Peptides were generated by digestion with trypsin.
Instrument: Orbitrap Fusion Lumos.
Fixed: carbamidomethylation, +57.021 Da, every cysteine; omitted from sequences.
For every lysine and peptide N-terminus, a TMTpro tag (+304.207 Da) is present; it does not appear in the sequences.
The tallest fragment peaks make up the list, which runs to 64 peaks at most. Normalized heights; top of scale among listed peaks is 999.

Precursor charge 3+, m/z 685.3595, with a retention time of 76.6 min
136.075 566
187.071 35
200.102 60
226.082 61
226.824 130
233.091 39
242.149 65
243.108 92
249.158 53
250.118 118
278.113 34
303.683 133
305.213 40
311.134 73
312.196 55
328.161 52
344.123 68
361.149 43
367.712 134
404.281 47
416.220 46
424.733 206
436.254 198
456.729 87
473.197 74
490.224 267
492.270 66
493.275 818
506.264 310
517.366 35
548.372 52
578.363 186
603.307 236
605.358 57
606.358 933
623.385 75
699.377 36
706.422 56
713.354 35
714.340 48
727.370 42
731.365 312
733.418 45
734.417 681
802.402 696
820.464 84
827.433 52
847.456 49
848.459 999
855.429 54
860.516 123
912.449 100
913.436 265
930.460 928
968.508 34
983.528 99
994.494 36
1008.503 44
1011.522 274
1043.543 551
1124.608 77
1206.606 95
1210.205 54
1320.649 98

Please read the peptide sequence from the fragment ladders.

The precursor's neutral mass is 2053.057 Da, given m/z 685.3595 and charge 3+.

y series, reading in from the C-terminus, initial value water plus a proton (19.018):
y 490.224: +471.206 = a gap, not read here
y 603.307: +113.083 = L/I
y 731.365: +128.058 = Q
y 802.402: +71.037 = A
y 930.460: +128.058 = Q
y 1043.543: +113.083 = L/I
y 1206.606: +163.063 = Y
y 1320.649: +114.043 = N
Beyond the last y ion, up to the whole peptide (MH+): 733.41 = a gap, not read here

From the N-terminus, the b series, with one proton (1.007) as its origin:
b1 436.254: +435.247 = M with the terminal +304.21
b2 493.275: +57.021 = G
b3 606.358: +113.083 = L/I
b4 734.417: +128.059 = Q
b5 848.459: +114.042 = N
b6 1011.522: +163.063 = Y
b7 1124.608: +113.086 = L/I

So far the sequence reads MGLQNYLQAQL[471.206], with masses in place of the unread parts. Read L as L or I.

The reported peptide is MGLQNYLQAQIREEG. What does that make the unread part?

471.206 = REEG (calculated 471.208)
Peptide mass: 2053.059 Da (calculated).

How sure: 99%
Assignments: 136.075 [imm(Y)] | 187.071 [y2-H2O] | 200.102 [internal-QA] | 242.149 [internal-LQ] | 243.108 [internal-QN] | 250.118 [internal-NY-CO] | 278.113 [internal-NY] | 305.213 [tag ion] | 328.161 [internal-QAQ] | 436.254 [b1] | 456.729 [y8-H2O²⁺] | 473.197 [y4-NH3] | 490.224 [y4] | 493.275 [b2] | 578.363 [a3] | 603.307 [y5] | 606.358 [b3] | 706.422 [a4] | 713.354 [y6-H2O] | 714.340 [y6-NH3] | 731.365 [y6] | 734.417 [b4] | 802.402 [y7] | 820.464 [a5] | 848.459 [b5] | 912.449 [y8-H2O] | 913.436 [y8-NH3] | 930.460 [y8] | 983.528 [a6] | 994.494 [b6-NH3] | 1011.522 [b6] | 1043.543 [y9] | 1124.608 [b7] | 1206.606 [y10] | 1320.649 [y11]